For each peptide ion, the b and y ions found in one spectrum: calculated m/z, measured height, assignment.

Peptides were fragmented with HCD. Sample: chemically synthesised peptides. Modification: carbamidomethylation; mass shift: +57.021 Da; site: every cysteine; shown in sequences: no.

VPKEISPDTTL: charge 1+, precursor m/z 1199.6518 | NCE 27
```text
197.128:5 <b2>,
325.223:7 <b3>,
454.266:20 <b4>,
546.277:27 <y5>,
567.350:44 <b5>,
633.309:31 <y6>,
654.382:100 <b6>,
746.393:7 <y7>,
751.435:4 <b7>,
866.462:31 <b8>,
875.436:6 <y8>,
967.509:21 <b9>,
1003.531:25 <y9>,
1068.557:32 <b10>,
1100.583:21 <y10>
```

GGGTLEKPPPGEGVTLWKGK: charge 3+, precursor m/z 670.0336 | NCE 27
```text
115.050:3 <b2>,
147.113:7 <y1>,
172.072:5 <b3>,
204.134:9 <y2>,
273.119:23 <b4>,
332.229:7 <y3>,
366.724:10 <y6++>,
370.701:7 <b8++>,
386.203:10 <b5>,
416.258:6 <y7++>,
419.227:7 <b9++>,
444.769:14 <y8++>,
509.290:4 <y9++>,
515.246:12 <b6>,
518.309:17 <y4>,
560.785:5 <b12++>,
586.327:11 <y11++>,
589.296:11 <b13++>,
631.393:18 <y5>,
634.854:15 <y12++>,
638.830:7 <b14++>,
643.341:12 <b7>,
683.380:100 <y13++>,
689.354:4 <b15++>,
732.440:63 <y6>,
740.394:7 <b8>,
747.427:32 <y14++>,
811.949:48 <y15++>,
868.491:60 <y16++>,
888.530:21 <y8>,
919.015:8 <y17++>,
947.525:3 <y18++>,
991.521:4 <b11>,
1017.573:6 <y9>,
1074.594:12 <y10>,
1120.563:8 <b12>,
1171.647:16 <y11>,
1177.585:15 <b13>,
1268.700:4 <y12>,
1276.653:4 <b14>,
1365.753:6 <y13>
```

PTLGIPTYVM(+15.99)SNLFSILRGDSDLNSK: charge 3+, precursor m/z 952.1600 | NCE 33
```text
147.113:13 <y1>,
199.108:54 <b2>,
234.145:14 <y2>,
312.192:13 <b3>,
348.188:16 <y3>,
369.213:100 <b4>,
461.272:15 <y4>,
482.297:17 <b5>,
663.331:10 <y6>,
778.358:5 <y7>,
835.379:7 <y8>,
883.458:6 <y16++>,
991.480:8 <y9>,
1006.510:11 <y18++>,
1010.550:6 <b18++>,
1104.564:14 <y10>,
1187.091:12 <y21++>,
1217.648:8 <y11>,
1304.680:11 <y12>,
1451.749:14 <y13>
```

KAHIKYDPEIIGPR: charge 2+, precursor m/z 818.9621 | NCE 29
```text
175.119:4 <y1>,
200.139:2 <b2>,
272.172:1 <y2>,
329.193:4 <y3>,
337.198:21 <b3>,
442.277:3 <y4>,
450.282:39 <b4>,
555.361:8 <y5>,
578.377:15 <b5>,
594.325:2 <y10++>,
650.867:3 <y11++>,
719.396:53 <y12++>,
741.441:6 <b6>,
754.915:22 <y13++>,
781.457:100 <y7>,
856.468:32 <b7>,
896.484:18 <y8>,
1059.547:45 <y9>,
1082.563:3 <b9>,
1187.642:59 <y10>,
1195.647:2 <b10>,
1300.726:24 <y11>,
1308.731:3 <b11>,
1437.785:1 <y12>
```

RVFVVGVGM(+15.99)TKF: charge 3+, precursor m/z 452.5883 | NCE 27
```text
166.086:85 <y1>,
294.181:8 <y2>,
329.705:8 <b6++>,
395.229:8 <y3>,
403.245:20 <b3>,
502.314:100 <b4>,
599.286:42 <y5>,
601.382:15 <b5>,
658.404:44 <b6>,
698.354:7 <y6>,
755.376:47 <y7>
```

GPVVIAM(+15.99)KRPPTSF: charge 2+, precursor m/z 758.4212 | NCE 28
```text
155.081:22 <b2>,
166.086:1 <y1>,
253.118:2 <y2>,
254.150:64 <b3>,
353.218:59 <b4>,
451.219:5 <y4>,
466.302:30 <b5>,
490.255:1 <y8++>,
525.774:10 <y9++>,
533.315:1 <b10++>,
537.340:16 <b6>,
548.271:100 <y5>,
582.316:29 <y10++>,
631.850:58 <y11++>,
632.366:34 <b12++>,
675.882:13 <b13++>,
681.384:4 <y12++>,
684.375:9 <b7>,
704.373:41 <y6>,
729.911:6 <y13++>,
812.470:7 <b8>,
832.468:27 <y7>,
968.571:52 <b9>,
979.503:28 <y8>,
1050.540:76 <y9>,
1065.624:1 <b10>,
1163.624:53 <y10>,
1262.693:15 <y11>,
1361.761:5 <y12>
```

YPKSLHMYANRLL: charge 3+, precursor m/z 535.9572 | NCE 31
```text
132.102:11 <y1>,
245.186:3 <y2>,
261.123:15 <b2>,
363.700:40 <b6++>,
375.219:3 <y6++>,
389.218:2 <b3>,
401.287:2 <y3>,
429.221:28 <b7++>,
440.739:7 <y7++>,
476.250:3 <b4>,
509.269:16 <y8++>,
510.752:9 <b8++>,
515.330:15 <y4>,
546.271:3 <b9++>,
565.811:3 <y9++>,
586.367:54 <y5>,
589.334:3 <b5>,
609.327:30 <y10++>,
673.374:72 <y11++>,
681.343:3 <b11++>,
721.900:100 <y12++>,
726.393:22 <b6>,
749.430:79 <y6>,
857.434:4 <b7>,
880.471:43 <y7>,
1017.530:7 <y8>,
1130.614:2 <y9>,
1217.646:5 <y10>
```

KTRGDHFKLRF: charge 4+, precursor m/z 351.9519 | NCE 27
```text
166.086:8 <y1>,
282.187:9 <y4++>,
322.187:8 <y2>,
355.721:18 <y5++>,
392.553:4 <y9+++>,
421.717:6 <b7++>,
424.250:20 <y6++>,
426.235:100 <y10+++>,
435.271:63 <y3>,
563.366:50 <y4>,
710.435:15 <y5>
```

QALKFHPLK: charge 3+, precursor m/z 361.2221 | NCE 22
```text
147.113:42 <y1>,
179.128:41 <y3++>,
200.103:6 <b2>,
247.658:11 <y4++>,
260.197:11 <y2>,
321.192:16 <y5++>,
357.250:100 <y3>,
385.240:24 <y6++>,
411.735:5 <b7++>,
441.782:33 <y7++>,
468.277:21 <b8++>,
477.300:26 <y8++>,
494.309:22 <y4>,
641.377:15 <y5>,
769.472:6 <y6>
```

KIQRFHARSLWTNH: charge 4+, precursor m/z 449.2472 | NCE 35
```text
156.077:100 <y1>,
242.186:2 <b2>,
270.120:6 <y2>,
305.159:1 <y7+++>,
346.542:1 <b8+++>,
371.167:4 <y3>,
492.754:2 <y8++>,
518.268:16 <y12+++>,
555.962:40 <y13+++>,
557.247:3 <y4>,
561.284:3 <y9++>,
619.367:3 <b10++>,
712.407:3 <b11++>,
762.931:2 <b12++>
```